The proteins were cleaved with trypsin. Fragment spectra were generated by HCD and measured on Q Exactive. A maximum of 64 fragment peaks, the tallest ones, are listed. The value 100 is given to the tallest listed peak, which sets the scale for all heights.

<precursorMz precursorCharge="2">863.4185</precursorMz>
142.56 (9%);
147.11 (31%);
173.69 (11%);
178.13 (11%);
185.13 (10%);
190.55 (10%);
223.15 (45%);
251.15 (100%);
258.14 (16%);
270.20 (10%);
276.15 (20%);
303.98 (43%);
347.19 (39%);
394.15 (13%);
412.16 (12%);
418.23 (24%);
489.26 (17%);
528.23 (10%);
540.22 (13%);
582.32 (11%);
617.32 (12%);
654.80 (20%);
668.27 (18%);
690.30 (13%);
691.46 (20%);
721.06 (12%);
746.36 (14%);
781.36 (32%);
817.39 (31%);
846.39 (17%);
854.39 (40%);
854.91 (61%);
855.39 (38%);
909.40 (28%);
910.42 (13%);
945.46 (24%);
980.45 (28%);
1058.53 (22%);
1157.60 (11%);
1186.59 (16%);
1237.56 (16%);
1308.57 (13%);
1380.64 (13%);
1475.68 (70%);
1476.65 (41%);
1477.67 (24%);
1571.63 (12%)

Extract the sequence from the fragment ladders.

The precursor, m/z 863.4185 with charge state 2+, has neutral mass 1724.822 Da.

The y series goes from the C-terminus, and its starting value is water plus a proton (19.018):
y1 147.11: +128.09 = K
y2 276.15: +129.04 = E
y3 347.19: +71.04 = A
y4 418.23: +71.04 = A
y5 489.26: +71.03 = A
y6 617.32: +128.06 = Q
y7 746.36: +129.04 = E
y8 817.39: +71.03 = A
y9 945.46: +128.07 = Q
y10 1058.53: +113.07 = L/I
y11 1186.59: +128.06 = Q
Mass difference, last y ion to MH+: 539.24 = unidentified residues

Stepping through the b ions from the N-terminus, beginning from a proton (1.007):
b2 251.15: +250.14 = possibly H + L/I
b4 540.22: +289.07 = possibly C(+57.02) + E
b5 668.27: +128.05 = Q
b6 781.36: +113.09 = L/I
b7 909.40: +128.04 = Q
b8 980.45: +71.05 = A
b10 1237.56: +257.11 = possibly A + W, or E + Q

What the steps support is {250.14}{289.07}QLQAEQAAAEK; they leave the rest open. L is written for L/I.

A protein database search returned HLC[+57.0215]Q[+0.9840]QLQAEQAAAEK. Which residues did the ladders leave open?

HL weighs 250.143, for the gap of 250.14.
C[+57.0215]Q[+0.9840] weighs 289.073, for the gap of 289.07.
Calculated mass 1724.815 Da; observed 1724.822 Da.

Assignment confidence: very high
Assigned peaks:
y1: 147.11
a2: 223.15
b2: 251.15
y2-H2O: 258.14
y2: 276.15
y3: 347.19
y4: 418.23
y5: 489.26
b4: 540.22
y6: 617.32
b11^2+: 654.80
b5: 668.27
y7: 746.36
b6: 781.36
y8: 817.39
parent-H2O^2+: 854.39
parent-NH3^2+: 854.91
b7: 909.40
y9: 945.46
b8: 980.45
y10: 1058.53
y11: 1186.59
b10: 1237.56
b11: 1308.57
y13: 1475.68